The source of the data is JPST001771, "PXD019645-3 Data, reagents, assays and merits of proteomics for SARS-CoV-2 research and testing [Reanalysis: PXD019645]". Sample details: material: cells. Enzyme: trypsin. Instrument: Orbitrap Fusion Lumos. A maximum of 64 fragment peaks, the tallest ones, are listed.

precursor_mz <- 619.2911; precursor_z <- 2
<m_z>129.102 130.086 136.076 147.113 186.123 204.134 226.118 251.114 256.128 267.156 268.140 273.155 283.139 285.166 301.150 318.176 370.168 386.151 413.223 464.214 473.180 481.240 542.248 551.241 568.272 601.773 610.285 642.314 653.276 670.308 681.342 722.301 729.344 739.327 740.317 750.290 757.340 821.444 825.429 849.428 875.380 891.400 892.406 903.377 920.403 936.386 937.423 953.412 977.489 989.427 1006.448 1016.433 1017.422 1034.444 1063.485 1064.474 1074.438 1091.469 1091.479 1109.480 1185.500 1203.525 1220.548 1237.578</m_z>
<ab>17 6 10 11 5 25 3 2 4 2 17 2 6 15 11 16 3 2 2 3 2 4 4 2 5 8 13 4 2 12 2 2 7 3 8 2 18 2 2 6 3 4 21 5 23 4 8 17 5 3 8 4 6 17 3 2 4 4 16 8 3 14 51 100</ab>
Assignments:
* 1237.578 = parent
* 204.134 = y2
* 920.403 = b7
* 892.406 = a7
* 757.340 = b6
* 268.140 = b2-NH3
* 129.102 = y1-H2O
* 953.412 = y8
* 1034.444 = b8
* 318.176 = y3
* 285.166 = b2
* 610.285 = parent-H2O++
* 670.308 = b5
* 147.113 = y1
* 301.150 = y3-NH3
* 136.076 = immonium Y
* 740.317 = b6-NH3
* 1006.448 = a8
* 729.344 = a6
* 1017.422 = b8-NH3
* 130.086 = y1-NH3
* 186.123 = y2-H2O
* 903.377 = b7-NH3
* 568.272 = y5
* 542.248 = b4
* 1091.469 = b9
* 936.386 = y8-NH3
* 1016.433 = b8-H2O
* 642.314 = a5
* 1074.438 = b9-NH3
* 481.240 = y4
* 739.327 = b6-H2O
* 370.168 = b6-H2O++
* 464.214 = y4-NH3
* 267.156 = b2-H2O
* 386.151 = internal PC(cam)Q
* 551.241 = y5-NH3
* 653.276 = b5-NH3
* 473.180 = internal PC(cam)QS
* 750.290 = internal PC(cam)QSYN
Best match: QRPC(cam)QSYNGK
Assignment confidence: 0.99
PTMs: carbamidomethylation on C4
Mass error: +0.6 ppm
Share of listed intensity explained: 73%
Measured neutral mass: 1236.568 Da
Order taken from the database: Q1-R2, P3-C4